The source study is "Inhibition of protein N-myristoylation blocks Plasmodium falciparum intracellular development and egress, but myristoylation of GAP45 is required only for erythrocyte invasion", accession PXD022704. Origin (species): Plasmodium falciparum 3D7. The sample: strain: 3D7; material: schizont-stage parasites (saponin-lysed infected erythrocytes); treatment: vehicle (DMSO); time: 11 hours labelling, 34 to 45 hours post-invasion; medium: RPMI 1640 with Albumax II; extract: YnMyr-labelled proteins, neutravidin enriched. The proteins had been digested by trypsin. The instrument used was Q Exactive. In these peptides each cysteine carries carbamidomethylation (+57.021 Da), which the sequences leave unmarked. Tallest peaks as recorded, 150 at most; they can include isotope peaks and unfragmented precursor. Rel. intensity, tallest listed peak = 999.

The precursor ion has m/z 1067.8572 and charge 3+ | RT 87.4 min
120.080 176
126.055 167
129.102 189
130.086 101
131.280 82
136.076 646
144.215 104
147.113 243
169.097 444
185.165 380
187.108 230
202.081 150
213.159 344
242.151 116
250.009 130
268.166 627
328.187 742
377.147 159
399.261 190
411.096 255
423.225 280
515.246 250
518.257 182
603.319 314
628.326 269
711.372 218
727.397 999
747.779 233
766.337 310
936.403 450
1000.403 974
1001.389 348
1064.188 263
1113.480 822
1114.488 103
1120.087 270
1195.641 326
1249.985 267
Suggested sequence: VIDVSNVIGTNTTPAVYSGSLLSM[Oxidation]NNDFEK (90%)
Formula: C138H221N35O50S; Theoretical neutral mass: 3200.5547 Da; Bonds covered: 9 of 29
Ions assigned: Imm-F (120.080), y1-H2O (129.102), y1-NH3 (130.086), Imm-Y (136.076), y1 (147.113), int PA (169.097), a2 (185.165), int VS (187.108), int SN (202.081), b2 (213.159), int PAV (268.166), b3 (328.187), int NDF (377.147), y3 (423.225), int PAVYS (518.257), b6 (628.326), b7 (727.397), y6 (766.337), y8-CH4SO (936.403), y8 (1000.403), y9 (1113.480), y9 13C (1114.488), b12-H2O (1195.641)